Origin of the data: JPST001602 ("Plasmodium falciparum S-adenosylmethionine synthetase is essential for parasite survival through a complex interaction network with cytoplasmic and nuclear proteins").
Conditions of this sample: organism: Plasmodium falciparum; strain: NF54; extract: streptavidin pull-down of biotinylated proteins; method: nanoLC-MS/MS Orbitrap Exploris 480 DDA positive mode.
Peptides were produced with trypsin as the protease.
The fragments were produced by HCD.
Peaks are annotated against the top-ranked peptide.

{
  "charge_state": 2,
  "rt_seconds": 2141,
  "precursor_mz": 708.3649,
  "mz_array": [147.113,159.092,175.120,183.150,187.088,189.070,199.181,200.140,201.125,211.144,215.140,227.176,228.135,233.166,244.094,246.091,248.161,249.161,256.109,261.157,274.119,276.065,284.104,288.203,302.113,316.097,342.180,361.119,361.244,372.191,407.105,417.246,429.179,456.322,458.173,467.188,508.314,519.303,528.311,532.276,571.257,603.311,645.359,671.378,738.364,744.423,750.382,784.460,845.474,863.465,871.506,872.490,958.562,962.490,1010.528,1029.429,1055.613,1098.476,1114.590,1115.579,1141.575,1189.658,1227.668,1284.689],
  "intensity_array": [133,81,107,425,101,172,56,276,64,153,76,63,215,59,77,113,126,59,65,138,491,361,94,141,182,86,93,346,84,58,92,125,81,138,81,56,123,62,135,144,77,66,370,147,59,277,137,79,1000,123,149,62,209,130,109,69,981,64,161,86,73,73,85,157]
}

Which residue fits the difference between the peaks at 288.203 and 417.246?
Between the peaks lies a gap of 129.043, matching glutamate (E), for which the residue mass is 129.043.

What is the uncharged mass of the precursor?
First m/z − 1.00728, then × 2: 1414.715 Da.

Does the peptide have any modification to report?
No modification to report.

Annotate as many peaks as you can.
- y1, 175.120
- internal PI-CO, 183.150
- b2, 189.070
- internal TV, 201.125
- internal PI, 211.144
- internal IT, 215.140
- b3, 246.091
- y2, 288.203
- b4, 361.119
- y3, 417.246
- b5, 458.173
- y9-H2O^2, 519.303
- y9^2, 528.311
- y4, 532.276
- b6, 571.257
- y5, 645.359
- y6, 744.423
- y7, 845.474
- y8, 958.562
- y9, 1055.613
- y11, 1227.668
- y12, 1284.689

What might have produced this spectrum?
MGGDPITVIDEIR - secure

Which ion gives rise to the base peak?
Peak at m/z 845.474, assigned y7: the last 7 residues (TVIDEIR), charge 1+.

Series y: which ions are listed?
y1, y2, y3, y4, y5, y6, y7, y8, y9, y11 and y12.

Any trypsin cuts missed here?
No missed cleavages.

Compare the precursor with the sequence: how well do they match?
The m/z calculates to 708.3636, so the error is +1.9 ppm.